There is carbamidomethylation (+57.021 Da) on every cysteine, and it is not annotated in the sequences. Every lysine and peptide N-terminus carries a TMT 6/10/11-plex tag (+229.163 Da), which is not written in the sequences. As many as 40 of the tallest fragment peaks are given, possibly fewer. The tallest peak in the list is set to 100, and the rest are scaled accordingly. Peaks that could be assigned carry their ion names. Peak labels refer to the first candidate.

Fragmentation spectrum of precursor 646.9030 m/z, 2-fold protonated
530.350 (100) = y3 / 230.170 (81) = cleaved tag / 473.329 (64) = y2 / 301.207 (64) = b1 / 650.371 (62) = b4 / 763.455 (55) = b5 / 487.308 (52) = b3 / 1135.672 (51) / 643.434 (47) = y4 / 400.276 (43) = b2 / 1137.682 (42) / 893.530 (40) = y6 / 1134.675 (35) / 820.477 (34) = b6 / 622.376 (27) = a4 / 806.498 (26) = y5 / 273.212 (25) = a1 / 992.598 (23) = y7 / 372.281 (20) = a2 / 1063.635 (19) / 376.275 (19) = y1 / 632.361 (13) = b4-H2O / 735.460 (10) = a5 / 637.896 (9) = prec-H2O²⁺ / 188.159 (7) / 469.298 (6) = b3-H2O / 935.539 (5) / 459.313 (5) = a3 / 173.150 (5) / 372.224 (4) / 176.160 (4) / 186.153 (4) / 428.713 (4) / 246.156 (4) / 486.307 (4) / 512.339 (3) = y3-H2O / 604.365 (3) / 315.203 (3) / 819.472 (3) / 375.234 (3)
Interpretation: AVSYLGPK [almost certain]
Chemical formula: C55[13C]8H103N11[15N]2O15
Matched intensity: 80%
From protein: Copper transport protein ATOX1 (Atox1, O08997)
Location: 61-68
Observed mass: 1291.791 Da
Residues whose order the peaks leave open: none

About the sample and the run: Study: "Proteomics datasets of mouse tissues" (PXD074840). The sample comes from Mus musculus. Tissue-resolved proteome and N-glycoproteome atlas of adult male and female C57BL/6N mice across many tissues. Each tissue was analysed as a TMT 11-plex set of five males and five females plus a pooled reference. Peptides were produced with trypsin as the protease. Instrument: Orbitrap Exploris 240 (fragmentation by HCD).